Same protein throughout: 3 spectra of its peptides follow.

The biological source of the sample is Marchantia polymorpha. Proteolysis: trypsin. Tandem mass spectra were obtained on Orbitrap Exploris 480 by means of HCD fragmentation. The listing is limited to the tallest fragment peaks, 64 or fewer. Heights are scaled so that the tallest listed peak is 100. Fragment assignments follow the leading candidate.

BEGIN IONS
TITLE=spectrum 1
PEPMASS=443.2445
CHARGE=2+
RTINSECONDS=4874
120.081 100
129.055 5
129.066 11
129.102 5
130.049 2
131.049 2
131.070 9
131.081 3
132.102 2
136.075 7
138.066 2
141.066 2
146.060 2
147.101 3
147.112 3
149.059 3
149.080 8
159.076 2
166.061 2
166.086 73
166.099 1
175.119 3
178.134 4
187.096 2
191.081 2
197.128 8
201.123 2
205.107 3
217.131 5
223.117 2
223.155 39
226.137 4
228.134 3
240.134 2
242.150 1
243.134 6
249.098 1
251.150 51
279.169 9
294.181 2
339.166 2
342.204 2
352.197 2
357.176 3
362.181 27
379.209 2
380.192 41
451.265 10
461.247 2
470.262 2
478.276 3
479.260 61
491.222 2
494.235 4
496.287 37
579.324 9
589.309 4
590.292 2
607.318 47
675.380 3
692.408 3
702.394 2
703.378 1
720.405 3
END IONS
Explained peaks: 166.086 [y1] | 279.169 [y2] | 251.150 [b2] | 380.192 [b3] | 479.260 [b4] | 240.134 [b4++] | 607.318 [b5] | 720.405 [b6] | 362.181 [b3-H2O] | 461.247 [b4-H2O] | 589.309 [b5-H2O] | 590.292 [b5-NH3] | 702.394 [b6-H2O] | 703.378 [b6-NH3] | 223.155 [a2] | 352.197 [a3] | 451.265 [a4] | 579.324 [a5] | 692.408 [a6] | 228.134 [int VQ] | 242.150 [int QI] | 243.134 [int IE] | 339.166 [int EVQ-H2O] | 342.204 [int IEV] | 357.176 [int EVQ] | 470.262 [int IEVQ] | 120.081 [immonium F]
Candidate peptides:
- HIEVQIF (95%)

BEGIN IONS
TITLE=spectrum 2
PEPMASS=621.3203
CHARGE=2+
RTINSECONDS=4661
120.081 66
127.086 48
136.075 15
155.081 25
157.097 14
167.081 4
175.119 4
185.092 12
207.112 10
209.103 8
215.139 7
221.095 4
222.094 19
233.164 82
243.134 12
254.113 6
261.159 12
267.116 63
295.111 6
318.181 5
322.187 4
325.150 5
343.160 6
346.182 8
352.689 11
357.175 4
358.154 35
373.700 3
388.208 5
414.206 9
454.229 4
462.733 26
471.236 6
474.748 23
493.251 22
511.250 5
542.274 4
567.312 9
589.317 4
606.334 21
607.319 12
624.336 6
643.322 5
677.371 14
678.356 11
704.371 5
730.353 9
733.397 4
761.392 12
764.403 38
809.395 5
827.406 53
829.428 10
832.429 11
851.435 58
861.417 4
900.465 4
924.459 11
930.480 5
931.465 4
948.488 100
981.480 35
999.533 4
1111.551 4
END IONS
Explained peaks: 221.095 [y2] | 358.154 [y3] | 471.236 [y4] | 542.274 [y5] | 643.322 [y6] | 730.353 [y7] | 827.406 [y8] | 414.206 [y8++] | 924.459 [y9] | 462.733 [y9++] | 981.480 [y10] | 261.159 [b2] | 318.181 [b3] | 809.395 [y8-H2O] | 233.164 [a2] | 322.187 [int AIH] | 357.175 [int PSTA] | 454.229 [int PPSTA] | 567.312 [int PPSTAI] | 607.319 [int PSTAIH] | 120.081 [immonium F]
Candidate peptides:
- FIGPPSTAIHAM (99%)

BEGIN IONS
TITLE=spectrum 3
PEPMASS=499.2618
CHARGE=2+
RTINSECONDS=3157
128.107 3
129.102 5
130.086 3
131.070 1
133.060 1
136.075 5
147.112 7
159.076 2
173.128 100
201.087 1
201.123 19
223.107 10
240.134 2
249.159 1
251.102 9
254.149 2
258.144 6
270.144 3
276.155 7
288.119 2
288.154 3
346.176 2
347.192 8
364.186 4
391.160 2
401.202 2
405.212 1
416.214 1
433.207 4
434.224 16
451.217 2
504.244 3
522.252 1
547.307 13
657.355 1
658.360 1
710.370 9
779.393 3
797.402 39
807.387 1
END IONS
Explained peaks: 147.112 [y1] | 276.155 [y2] | 347.192 [y3] | 434.224 [y4] | 547.307 [y5] | 710.370 [y6] | 797.402 [y7] | 201.123 [b2] | 288.154 [b3] | 451.217 [b4] | 129.102 [y1-H2O] | 130.086 [y1-NH3] | 258.144 [y2-H2O] | 416.214 [y4-H2O] | 779.393 [y7-H2O] | 270.144 [b3-H2O] | 433.207 [b4-H2O] | 173.128 [a2] | 159.076 [int SA] | 201.087 [int AE] | 223.107 [int SY-CO] | 251.102 [int SY] | 288.119 [int SAE] | 346.176 [int LSY-H2O] | 364.186 [int LSY] | 401.202 [int LSAE] | 136.075 [immonium Y]
Candidate peptides:
- SLSYLSAEK (99%)

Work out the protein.
Methylcrotonoyl-CoA carboxylase subunit alpha, mitochondrial (AXG93_3437s1140, A0A176W0T2).

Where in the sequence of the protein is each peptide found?
SLSYLSAEK (132-140), FIGPPSTAIHAM (177-188), HIEVQIF (283-289).

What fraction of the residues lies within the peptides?
28 of 803 residues covered (3%).